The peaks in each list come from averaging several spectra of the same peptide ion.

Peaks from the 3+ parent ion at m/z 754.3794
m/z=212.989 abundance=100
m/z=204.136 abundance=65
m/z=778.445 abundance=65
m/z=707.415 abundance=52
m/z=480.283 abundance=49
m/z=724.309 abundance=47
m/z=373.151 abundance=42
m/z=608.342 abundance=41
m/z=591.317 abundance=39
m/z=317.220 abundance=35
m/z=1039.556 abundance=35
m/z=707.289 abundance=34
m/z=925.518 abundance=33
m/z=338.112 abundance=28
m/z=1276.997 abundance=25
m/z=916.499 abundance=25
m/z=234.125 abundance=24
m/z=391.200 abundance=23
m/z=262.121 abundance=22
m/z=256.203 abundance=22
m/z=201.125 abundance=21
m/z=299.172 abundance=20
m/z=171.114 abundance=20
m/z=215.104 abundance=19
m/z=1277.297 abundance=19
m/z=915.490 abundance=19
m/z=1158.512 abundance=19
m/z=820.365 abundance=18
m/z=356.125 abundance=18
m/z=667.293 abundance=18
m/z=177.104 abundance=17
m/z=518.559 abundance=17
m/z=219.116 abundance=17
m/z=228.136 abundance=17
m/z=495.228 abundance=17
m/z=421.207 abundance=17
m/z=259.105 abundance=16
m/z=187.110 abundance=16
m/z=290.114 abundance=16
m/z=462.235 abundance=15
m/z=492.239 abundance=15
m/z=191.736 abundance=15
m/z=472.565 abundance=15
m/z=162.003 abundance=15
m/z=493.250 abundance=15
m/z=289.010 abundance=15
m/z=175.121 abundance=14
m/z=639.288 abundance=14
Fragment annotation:
y2-NH3 187.11
y2 204.14
int(AVQ) 299.17
y3 317.22
b3-H2O 356.13
int(VQY) 391.20
int(AVQY) 462.24
y4 480.28
y5-NH3 591.32
y5 608.34
b6-H2O 707.29
y6 707.42
y7 778.45
b7-H2O 820.37
y8 925.52
y9 1039.56
Plausible peptides:
- (cm)-NSNFFGLVDGLNFAVQYLGK, good
Modifications: carboxymethylation on the N-terminus; Matched intensity: 44%; Protein: Outer membrane porin F (ompF, P02931); Residues: 163-182; Taxon: Escherichia coli; Order not fixed by the main ion series: N1-L11, G19-K20

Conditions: Taxonomy: Escherichia coli. These are HCD spectra.